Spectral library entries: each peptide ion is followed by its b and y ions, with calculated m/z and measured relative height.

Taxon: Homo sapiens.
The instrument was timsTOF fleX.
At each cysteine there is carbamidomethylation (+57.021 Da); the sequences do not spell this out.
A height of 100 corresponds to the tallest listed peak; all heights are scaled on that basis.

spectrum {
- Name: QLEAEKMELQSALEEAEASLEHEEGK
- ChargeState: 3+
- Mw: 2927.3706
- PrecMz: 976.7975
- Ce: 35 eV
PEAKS
462.219; 82 y4,
571.272; 100 b5,
599.278; 69 y5,
999.474; 34 y9,
1328.596; 94 y12,
1344.121; 33 y24++,
1457.639; 15 y13
}

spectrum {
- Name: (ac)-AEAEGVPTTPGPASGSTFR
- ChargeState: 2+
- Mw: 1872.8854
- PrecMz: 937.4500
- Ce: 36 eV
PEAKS
314.135; 23 b3,
322.187; 39 y2,
443.177; 25 b4,
500.199; 98 b5,
567.289; 15 y5,
599.267; 100 b6,
654.321; 25 y6,
696.320; 25 b7,
725.358; 25 y7,
797.368; 18 b8,
822.410; 29 y8,
879.432; 9 y9,
898.415; 26 b9,
976.485; 48 y10,
1077.532; 23 y11,
1178.580; 4 y12,
1275.633; 31 y13,
1431.723; 8 y15
}

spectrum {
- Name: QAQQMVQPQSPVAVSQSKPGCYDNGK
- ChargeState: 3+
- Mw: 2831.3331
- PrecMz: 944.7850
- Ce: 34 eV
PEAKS
563.253; 29 y10++,
587.261; 32 b5,
686.329; 17 b6,
814.388; 43 b7,
910.372; 36 y8,
1009.984; 29 y19++,
1010.518; 22 b19++,
1074.013; 100 y20++,
1123.547; 37 y21++,
1317.126; 10 y24++
}

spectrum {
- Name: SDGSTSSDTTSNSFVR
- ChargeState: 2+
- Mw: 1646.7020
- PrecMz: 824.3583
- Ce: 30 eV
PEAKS
508.288; 99 y4,
709.363; 48 y6,
737.258; 73 b8,
810.410; 49 y7,
911.458; 100 y8
}

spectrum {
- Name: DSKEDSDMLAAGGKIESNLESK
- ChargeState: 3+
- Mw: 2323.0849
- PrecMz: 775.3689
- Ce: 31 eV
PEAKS
460.204; 61 b4,
511.211; 7 b9++,
524.288; 50 y9++,
616.828; 67 y12++,
662.263; 58 b6,
677.346; 51 y6,
759.859; 68 b15++,
774.409; 47 y15++,
777.290; 51 b7,
806.389; 42 y7,
908.330; 52 b8,
919.473; 40 y8,
932.951; 80 y18++,
997.473; 100 y19++,
1021.414; 30 b9,
1045.981; 74 b20++,
1047.568; 9 y9,
1092.451; 49 b10,
1104.589; 60 y10,
1647.753; 19 b16
}

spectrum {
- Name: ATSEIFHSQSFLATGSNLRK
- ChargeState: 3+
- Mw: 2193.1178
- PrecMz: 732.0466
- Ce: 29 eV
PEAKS
618.288; 39 b11++,
661.365; 7 y12++,
674.394; 38 y6,
674.830; 100 b12++,
704.881; 65 y13++,
773.410; 53 y14++,
775.442; 44 y7,
846.479; 37 y8,
846.944; 37 y15++,
903.487; 62 y16++,
1235.569; 17 b11
}

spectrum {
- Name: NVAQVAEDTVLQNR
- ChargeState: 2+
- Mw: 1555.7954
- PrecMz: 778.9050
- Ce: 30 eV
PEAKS
289.162; 59 y2,
413.214; 65 b4,
417.220; 61 y3,
512.283; 100 b5,
530.305; 41 y4,
583.320; 81 b6,
629.373; 59 y5,
712.362; 64 b7,
730.421; 71 y6,
827.389; 41 b8,
845.448; 39 y7,
974.490; 50 y8,
1045.527; 42 y9,
1144.596; 31 y10,
1268.648; 9 b12,
1272.654; 34 y11,
1343.691; 20 y12
}

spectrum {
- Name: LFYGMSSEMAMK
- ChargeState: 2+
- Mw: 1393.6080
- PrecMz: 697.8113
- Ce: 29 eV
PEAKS
261.160; 75 b2,
349.190; 53 y3,
424.223; 49 b3,
480.231; 56 y4,
481.245; 83 b4,
609.273; 55 y5,
612.285; 79 b5,
696.305; 36 y6,
699.317; 52 b6,
783.338; 100 y7,
786.349; 17 b7,
914.378; 25 y8,
915.392; 72 b8,
971.399; 86 y9,
1046.432; 43 b9,
1117.469; 47 b10,
1134.463; 57 y10,
1248.510; 54 b11,
1281.531; 52 y11
}

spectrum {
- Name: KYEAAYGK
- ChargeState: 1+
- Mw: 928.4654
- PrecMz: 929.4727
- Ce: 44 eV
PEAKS
509.272; 46 y5,
563.282; 54 b5,
638.314; 100 y6,
726.346; 29 b6,
783.367; 74 b7,
801.378; 88 y7
}

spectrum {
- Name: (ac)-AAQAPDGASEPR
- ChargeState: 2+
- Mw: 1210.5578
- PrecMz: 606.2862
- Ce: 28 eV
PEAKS
272.172; 73 y2,
313.151; 100 b3,
401.214; 81 y3,
811.358; 67 b9,
1027.480; 19 y10,
1098.517; 24 y11
}

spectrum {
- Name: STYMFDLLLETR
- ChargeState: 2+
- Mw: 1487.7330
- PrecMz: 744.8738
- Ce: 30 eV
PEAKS
352.150; 61 b3,
518.293; 71 y4,
630.259; 69 b5,
631.377; 90 y5,
744.461; 34 y6,
745.286; 100 b6,
858.370; 93 b7,
859.488; 73 y7,
971.454; 10 b8,
1006.557; 56 y8,
1137.597; 75 y9,
1213.581; 28 b10
}

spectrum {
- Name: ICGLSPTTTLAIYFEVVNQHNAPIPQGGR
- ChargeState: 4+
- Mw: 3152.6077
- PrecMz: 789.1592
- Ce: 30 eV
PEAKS
331.143; 11 b3,
444.228; 3 b4,
514.273; 69 y5,
523.778; 40 y10++,
531.260; 17 b5,
627.357; 13 y6,
644.829; 23 y12++,
694.363; 25 y13++,
724.410; 29 y7,
729.360; 17 b7,
743.897; 46 y14++,
795.447; 14 y8,
808.419; 21 y15++,
881.953; 100 y16++,
909.490; 18 y9,
931.455; 22 b9,
963.484; 43 y17++,
1020.026; 44 y18++,
1044.539; 10 b10,
1055.545; 24 y19++,
1112.087; 24 y20++,
1115.577; 17 b11,
1162.611; 22 y21++,
1215.610; 6 b22++,
1228.661; 14 b12,
1264.136; 16 b23++
}

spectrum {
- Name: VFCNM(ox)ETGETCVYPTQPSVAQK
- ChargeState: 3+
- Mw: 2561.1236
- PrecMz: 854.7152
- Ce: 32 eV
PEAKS
275.171; 93 y2,
315.184; 100 y6++,
346.208; 78 y3,
407.175; 8 b3,
478.264; 97 y9++,
532.309; 69 y5,
559.796; 90 y10++,
609.330; 17 y11++,
629.362; 55 y6,
668.253; 37 b5,
689.345; 52 y12++,
739.869; 61 y13++,
757.420; 59 y7,
797.296; 37 b6,
832.901; 42 y15++,
858.468; 56 y8,
898.343; 47 b7,
955.365; 49 b8,
955.521; 74 y9,
1084.407; 36 b9,
1118.584; 42 y10,
1185.455; 44 b10,
1217.652; 53 y11,
1345.486; 48 b11,
1444.554; 34 b12,
1607.617; 8 b13
}